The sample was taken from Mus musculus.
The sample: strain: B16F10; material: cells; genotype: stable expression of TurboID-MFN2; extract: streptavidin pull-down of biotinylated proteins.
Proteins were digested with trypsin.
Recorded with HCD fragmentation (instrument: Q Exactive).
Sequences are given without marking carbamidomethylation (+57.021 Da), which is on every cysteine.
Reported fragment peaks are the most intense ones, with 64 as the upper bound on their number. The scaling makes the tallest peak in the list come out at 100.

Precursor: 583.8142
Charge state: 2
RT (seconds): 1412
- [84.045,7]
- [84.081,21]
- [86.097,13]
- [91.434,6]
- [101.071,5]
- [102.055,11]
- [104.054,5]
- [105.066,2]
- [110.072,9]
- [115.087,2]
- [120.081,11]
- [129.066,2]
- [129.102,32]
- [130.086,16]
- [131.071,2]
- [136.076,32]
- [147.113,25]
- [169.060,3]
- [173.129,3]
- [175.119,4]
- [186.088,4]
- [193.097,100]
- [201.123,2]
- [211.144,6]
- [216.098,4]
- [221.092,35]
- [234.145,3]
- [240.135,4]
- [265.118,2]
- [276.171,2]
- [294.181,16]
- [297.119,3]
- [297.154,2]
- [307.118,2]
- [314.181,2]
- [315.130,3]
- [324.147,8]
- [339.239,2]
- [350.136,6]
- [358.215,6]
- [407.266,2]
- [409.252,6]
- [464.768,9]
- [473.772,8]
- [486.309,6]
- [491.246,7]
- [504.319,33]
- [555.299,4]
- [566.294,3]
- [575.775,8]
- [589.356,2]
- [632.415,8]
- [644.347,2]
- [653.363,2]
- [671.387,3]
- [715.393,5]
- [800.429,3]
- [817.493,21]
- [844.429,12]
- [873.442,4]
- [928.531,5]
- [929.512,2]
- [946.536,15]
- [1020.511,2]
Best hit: GYEGQKPLFK 99%
Molecular formula: C55H83N13O15; Calculated monoisotopic mass: 1165.6132 Da; Mass error: +0.6 ppm; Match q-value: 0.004; Species: Mus musculus; Measured neutral mass: 1165.614 Da; Order taken from the database: G4-Q5
Fragment ions: 147.113 = y1+, 294.181 = y2+, 407.266 = y3+, 504.319 = y4+, 632.415 = y5+, 817.493 = y7+, 409.252 = y7++, 946.536 = y8+, 473.772 = y8++, 555.299 = y9++, 221.092 = b2+, 350.136 = b3+, 873.442 = b8+, 1020.511 = b9+, 129.102 = y1-H2O+, 130.086 = y1-NH3+, 276.171 = y2-H2O+, 486.309 = y4-H2O+, 928.531 = y8-H2O+, 929.512 = y8-NH3+, 464.768 = y8-H2O++, 193.097 = a2+, 186.088 = int GQ, 211.144 = int PL, 297.119 = int EGQ-H2O, 314.181 = int GQK, 315.130 = int EGQ, 339.239 = int KPL, 358.215 = int PLF, 84.045 = E-H2O immonium, 84.081 = K-NH3 immonium, 86.097 = L/I immonium, 101.071 = Q immonium, 102.055 = E immonium, 120.081 = F immonium, 136.076 = Y immonium